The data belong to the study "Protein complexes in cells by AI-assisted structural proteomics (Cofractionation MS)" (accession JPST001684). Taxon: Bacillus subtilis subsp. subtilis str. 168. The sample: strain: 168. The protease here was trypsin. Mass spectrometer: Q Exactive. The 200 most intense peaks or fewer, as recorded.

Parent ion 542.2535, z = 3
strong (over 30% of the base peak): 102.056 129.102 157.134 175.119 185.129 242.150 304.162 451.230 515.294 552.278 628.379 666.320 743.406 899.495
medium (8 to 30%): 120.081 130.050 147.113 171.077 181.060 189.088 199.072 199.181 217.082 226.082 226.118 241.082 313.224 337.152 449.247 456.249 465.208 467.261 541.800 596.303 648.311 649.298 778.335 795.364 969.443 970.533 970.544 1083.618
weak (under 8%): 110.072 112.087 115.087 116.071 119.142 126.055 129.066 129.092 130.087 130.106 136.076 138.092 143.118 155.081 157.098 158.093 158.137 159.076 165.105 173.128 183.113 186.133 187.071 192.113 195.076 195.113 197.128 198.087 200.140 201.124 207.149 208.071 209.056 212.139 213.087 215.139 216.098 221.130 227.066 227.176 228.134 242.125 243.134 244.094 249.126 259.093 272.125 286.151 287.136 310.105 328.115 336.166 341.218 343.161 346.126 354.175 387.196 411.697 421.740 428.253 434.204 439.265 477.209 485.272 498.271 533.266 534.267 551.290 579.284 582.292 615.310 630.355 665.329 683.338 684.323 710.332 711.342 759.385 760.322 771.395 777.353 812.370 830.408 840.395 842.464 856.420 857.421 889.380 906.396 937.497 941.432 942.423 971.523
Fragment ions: 175.119 y1 +R, 304.162 y2 +E, 451.230 y3 +F, 226.118 y3++, 552.278 y4 +T, 666.320 y5 +N, 795.364 y6 +E, 244.094 b2 +EN, 485.272 b4 +KL, 158.093 y1-NH3, 286.151 y2-H2O, 287.136 y2-NH3, 434.204 y3-NH3, 534.267 y4-H2O, 648.311 y5-H2O, 649.298 y5-NH3, 777.353 y6-H2O, 778.335 y6-NH3, 906.396 y7-H2O, 226.082 b2-H2O, 227.066 b2-NH3, 354.175 b3-H2O, 467.261 b4-H2O, 596.303 b5-H2O, 683.338 b6-H2O, 684.323 b6-NH3, 102.056 a1, 216.098 a2, 328.115 ESE-H2O internal, 346.126 ESE internal, 112.087 imm. R-NH3, 120.081 imm. F
Rank 1: ENKLESEENTFER (firm, 99%)
Theoretical neutral mass: 1623.7376 Da
Share of listed intensity explained: 33%
Bonds covered: 8 of 12
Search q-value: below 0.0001
Protein match: scyllo-inositol 2-dehydrogenase (NADP(+)) IolU (iolU, O05265)
Residues: 292-304
Species: Bacillus subtilis
Precursor neutral mass: 1623.739 Da
Stretches of unproven order: E1-N2, K3-L4, E5-E7